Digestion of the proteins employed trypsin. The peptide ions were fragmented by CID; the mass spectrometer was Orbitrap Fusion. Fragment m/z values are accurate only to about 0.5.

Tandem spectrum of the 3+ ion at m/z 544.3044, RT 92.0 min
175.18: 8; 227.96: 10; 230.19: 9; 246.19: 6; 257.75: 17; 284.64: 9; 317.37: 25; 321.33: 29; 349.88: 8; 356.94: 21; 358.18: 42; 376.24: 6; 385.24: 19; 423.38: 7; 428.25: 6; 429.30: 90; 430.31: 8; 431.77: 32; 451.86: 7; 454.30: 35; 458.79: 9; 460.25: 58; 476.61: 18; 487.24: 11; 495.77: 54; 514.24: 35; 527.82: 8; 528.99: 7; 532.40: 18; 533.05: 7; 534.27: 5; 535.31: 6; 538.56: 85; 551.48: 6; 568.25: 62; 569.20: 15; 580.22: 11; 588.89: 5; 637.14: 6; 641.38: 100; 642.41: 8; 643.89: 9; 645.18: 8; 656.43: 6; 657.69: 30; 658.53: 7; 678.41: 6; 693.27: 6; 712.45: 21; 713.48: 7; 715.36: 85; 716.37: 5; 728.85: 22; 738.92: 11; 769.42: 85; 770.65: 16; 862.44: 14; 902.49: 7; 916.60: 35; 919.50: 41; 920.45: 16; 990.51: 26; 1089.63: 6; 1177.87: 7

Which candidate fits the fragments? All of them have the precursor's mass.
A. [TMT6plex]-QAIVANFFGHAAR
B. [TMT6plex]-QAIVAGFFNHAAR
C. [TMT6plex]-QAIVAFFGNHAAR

Candidate B. Totals of matched b and y ions: 20 for A, 26 for B and 21 for C.

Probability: 0.99
Assigned peaks: b4 at 641.38 | b2 at 429.30 | b6 at 769.42 | y6 at 715.36 | precursor-18^3 at 538.56 | y5 at 568.25 | y8^2 at 460.25 | y9^2 at 495.77 | y6^2 or b1 at 358.18 | y8 at 919.50 | y4 at 454.30 | a3 at 514.24 | b7 at 916.60 | y7^2 at 431.77 | b10^2 at 657.69 | b4^2 at 321.33 | y9 at 990.51 | b12^2 at 728.85 | b5 at 712.45 | b5^2 at 356.94 | b6^2 at 385.24 | b8^2 at 532.40 | y8+i at 920.45 | y5+i at 569.20 | y7 at 862.44 | b7^2 at 458.79 | y5^2 at 284.64 | b2+i at 430.31 | y1 at 175.18 | b4+i at 642.41 | b5+i at 713.48 | y8-17 at 902.49 | y2 at 246.19 | b11^2 at 693.27 | y10 at 1089.63 | b6-18^2 at 376.24 | y6+i at 716.37